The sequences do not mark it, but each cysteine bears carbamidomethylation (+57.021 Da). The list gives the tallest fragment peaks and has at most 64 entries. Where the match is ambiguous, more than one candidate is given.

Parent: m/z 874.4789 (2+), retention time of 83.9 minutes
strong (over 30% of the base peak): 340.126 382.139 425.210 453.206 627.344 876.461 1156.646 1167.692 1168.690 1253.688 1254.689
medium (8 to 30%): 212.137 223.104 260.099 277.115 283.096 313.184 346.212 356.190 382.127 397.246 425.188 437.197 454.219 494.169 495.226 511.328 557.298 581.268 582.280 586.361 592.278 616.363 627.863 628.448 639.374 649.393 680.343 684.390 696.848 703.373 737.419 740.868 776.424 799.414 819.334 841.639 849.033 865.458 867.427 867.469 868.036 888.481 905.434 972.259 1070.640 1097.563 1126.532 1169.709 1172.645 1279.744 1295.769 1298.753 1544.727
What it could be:
  GN(-17.03)AGGIQPDLLISLTAPK: doubtful
Interpreted peaks:
340.126  b5
425.210  a6
453.206  b6
1168.690  y11 13C
1167.692  y11
865.458  precursor-H2O++
639.374  y12-H2O++
1295.769  y12
616.363  y6
356.190  int GGIQ
581.268  b7
1070.640  y10
511.328  y5-H2O

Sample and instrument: The sample was obtained from Homo sapiens. The sample: material: esophagogastric junction tissue. Proteins were digested with trypsin. Spectra from autoflex.